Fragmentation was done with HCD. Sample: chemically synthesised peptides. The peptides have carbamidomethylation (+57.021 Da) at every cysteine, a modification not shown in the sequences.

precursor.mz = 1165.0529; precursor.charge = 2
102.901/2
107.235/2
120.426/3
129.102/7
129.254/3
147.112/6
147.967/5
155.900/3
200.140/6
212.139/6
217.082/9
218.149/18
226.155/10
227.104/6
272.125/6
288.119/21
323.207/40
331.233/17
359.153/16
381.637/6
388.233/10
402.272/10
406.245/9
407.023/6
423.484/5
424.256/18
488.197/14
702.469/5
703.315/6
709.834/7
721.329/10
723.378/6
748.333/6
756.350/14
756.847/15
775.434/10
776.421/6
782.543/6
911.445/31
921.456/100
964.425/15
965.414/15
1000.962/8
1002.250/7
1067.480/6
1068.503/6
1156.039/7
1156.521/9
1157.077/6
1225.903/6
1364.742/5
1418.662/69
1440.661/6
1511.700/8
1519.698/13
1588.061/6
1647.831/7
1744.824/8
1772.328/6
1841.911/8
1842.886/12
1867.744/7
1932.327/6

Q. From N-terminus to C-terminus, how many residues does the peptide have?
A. Peptide length = 23 residues.

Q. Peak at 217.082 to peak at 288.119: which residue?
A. The residue mass of alanine (A) is 71.037, which matches the gap of 71.037.

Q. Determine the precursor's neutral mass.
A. Neutral mass: 2328.091 Da; formula: (m/z − 1.00728) × 2.

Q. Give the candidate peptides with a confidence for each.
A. SEAAEPPKTPPSSCDSTNAAIAK, very strong

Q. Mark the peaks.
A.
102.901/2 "none"
107.235/2 "none"
120.426/3 "none"
129.102/7 "y1-H2O"
129.254/3 "none"
147.112/6 "y1"
147.967/5 "none"
155.900/3 "none"
200.140/6 "y2-H2O"
212.139/6 "none"
217.082/9 "b2"
218.149/18 "y2"
226.155/10 "int PK"
227.104/6 "int EP"
272.125/6 "int EAA"
288.119/21 "b3"
323.207/40 "int PPK"
331.233/17 "y3"
359.153/16 "b4"
381.637/6 "none"
388.233/10 "none"
402.272/10 "y4"
406.245/9 "none"
407.023/6 "none"
423.484/5 "none"
424.256/18 "int PPKT"
488.197/14 "b5"
702.469/5 "none"
703.315/6 "none"
709.834/7 "y14(2+)"
721.329/10 "none"
723.378/6 "none"
748.333/6 "none"
756.350/14 "none"
756.847/15 "none"
775.434/10 "y8"
776.421/6 "none"
782.543/6 "none"
911.445/31 "b9"
921.456/100 "y18(2+)"
964.425/15 "b19(2+)"
965.414/15 "none"
1000.962/8 "none"
1002.250/7 "none"
1067.480/6 "none"
1068.503/6 "none"
1156.039/7 "precursor-H2O(2+)"
1156.521/9 "precursor-NH3(2+)"
1157.077/6 "none"
1225.903/6 "none"
1364.742/5 "none"
1418.662/69 "y14"
1440.661/6 "none"
1511.700/8 "none"
1519.698/13 "y15"
1588.061/6 "none"
1647.831/7 "y16"
1744.824/8 "y17"
1772.328/6 "none"
1841.911/8 "y18"
1842.886/12 "none"
1867.744/7 "none"
1932.327/6 "none"

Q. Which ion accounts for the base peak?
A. It is y18(2+) at m/z 921.456: the last 18 residues (PPKTPPSSCDSTNAAIAK), charge 2+.

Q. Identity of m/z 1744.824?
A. Peak at m/z 1744.824, assigned y17: the last 17 residues (PKTPPSSCDSTNAAIAK), charge 1+.

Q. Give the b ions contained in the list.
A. b2, b3, b4, b5, b9 and b19.